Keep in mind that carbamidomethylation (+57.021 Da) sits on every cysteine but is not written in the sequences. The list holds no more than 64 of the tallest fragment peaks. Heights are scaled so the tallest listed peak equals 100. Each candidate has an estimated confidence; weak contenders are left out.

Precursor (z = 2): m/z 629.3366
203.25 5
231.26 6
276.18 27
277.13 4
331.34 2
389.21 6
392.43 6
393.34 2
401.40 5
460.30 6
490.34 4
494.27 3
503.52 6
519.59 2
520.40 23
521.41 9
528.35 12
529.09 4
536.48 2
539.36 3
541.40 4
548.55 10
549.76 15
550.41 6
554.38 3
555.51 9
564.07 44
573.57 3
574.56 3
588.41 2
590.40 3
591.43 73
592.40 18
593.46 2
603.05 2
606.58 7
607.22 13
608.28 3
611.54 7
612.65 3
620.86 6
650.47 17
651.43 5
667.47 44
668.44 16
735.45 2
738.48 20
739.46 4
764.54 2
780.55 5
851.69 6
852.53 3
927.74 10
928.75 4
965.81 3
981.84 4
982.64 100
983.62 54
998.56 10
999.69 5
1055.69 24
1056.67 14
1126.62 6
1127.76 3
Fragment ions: 203.25 y2 | 331.34 y3 | 494.27 y4 | 591.43 y5 | 738.48 y6 | 982.64 y8 | 276.18 b2 | 520.40 b4 | 667.47 b5 | 764.54 b6 | 927.74 b7 | 1055.69 b8 | 528.35 b8^2+ | 1126.62 b9 | 564.07 b9^2+ | 650.47 b5-NH3 | 521.41 b4 13C | 592.40 y5 13C | 651.43 b5-NH3 13C | 668.44 b5 13C | 739.46 y6 13C | 928.75 b7 13C | 983.62 y8 13C | 1056.67 b8 13C | 1127.76 b9 13C
Putative peptide: FKPFFPYQAL
Confidence: confident
PTMs: none; Chemical formula: C66H88N12O13; Calculated monoisotopic mass: 1256.6594 Da; Share of listed intensity explained: 74%; Bonds covered: 7 of 9; Protein's organism: Mus musculus; Peptide ends: one end was not made by the enzyme

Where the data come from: Organism(s): Mus musculus. The sample: strain: Neuro2A; material: cells; extract: FLAG immunoprecipitate. Digestion enzyme: trypsin. The instrument used was LTQ Orbitrap. MS2 resolution: low (0.5 m/z tolerance).